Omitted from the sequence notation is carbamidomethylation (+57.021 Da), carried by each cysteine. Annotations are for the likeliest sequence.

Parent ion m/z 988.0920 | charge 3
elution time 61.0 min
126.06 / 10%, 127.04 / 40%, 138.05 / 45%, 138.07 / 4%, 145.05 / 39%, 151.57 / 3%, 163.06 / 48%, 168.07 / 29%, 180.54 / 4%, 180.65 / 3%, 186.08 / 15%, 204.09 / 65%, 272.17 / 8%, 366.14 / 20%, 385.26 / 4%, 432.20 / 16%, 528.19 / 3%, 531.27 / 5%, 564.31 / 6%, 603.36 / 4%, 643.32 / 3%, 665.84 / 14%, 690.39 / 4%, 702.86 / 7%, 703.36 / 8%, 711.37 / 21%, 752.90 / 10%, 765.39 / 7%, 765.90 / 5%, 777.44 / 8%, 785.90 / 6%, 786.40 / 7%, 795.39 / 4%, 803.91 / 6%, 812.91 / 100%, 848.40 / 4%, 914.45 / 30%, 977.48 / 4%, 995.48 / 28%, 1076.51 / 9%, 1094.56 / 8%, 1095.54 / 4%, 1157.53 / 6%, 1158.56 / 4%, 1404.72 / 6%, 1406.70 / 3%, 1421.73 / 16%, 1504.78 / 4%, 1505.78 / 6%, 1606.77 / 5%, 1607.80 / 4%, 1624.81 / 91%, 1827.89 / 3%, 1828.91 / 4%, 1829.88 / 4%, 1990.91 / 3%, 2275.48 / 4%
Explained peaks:
mz,ion
272.17,y2 +PR
385.26,y3 +L
603.36,y5 +AF
690.39,y6 +S
777.44,y7 +S
564.31,y10^2+ +HVN
432.20,b3 +FFH
531.27,b4 +V
138.05,HexNAc fragment
168.07,HexNAc-2H2O
186.08,HexNAc-H2O
204.09,HexNAc
366.14,HexHexNAc
528.19,Hex2HexNAc
711.37,Y0^2+
812.91,Y1^2+
914.45,Y2^2+
995.48,Y3^2+
1076.51,Y4^2+
1157.53,Y5^2+
1421.73,Y0
1624.81,Y1
1827.89,Y2
1828.91,Y2 iso1
Peptide candidates:
- FFHVN[Glycan:HexNAc2Hex7]SSAFLPR, probability 90%
Modified residues: an N-glycan of composition HexNAc2Hex7 on N5; Elemental formula: C126H192N20O61; Calculated mass: 2961.2537 Da; Precursor error: +0.2 ppm; Explained intensity: 65%; Precursor neutral mass: 2961.254 Da; Residues the ladder does not order: A8-F9, P11-R12

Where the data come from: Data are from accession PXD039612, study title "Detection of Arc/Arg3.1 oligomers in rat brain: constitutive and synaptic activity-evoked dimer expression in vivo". Sample from Rattus norvegicus. For digestion, trypsin was used. Instrument: Orbitrap Exploris 480, HCD.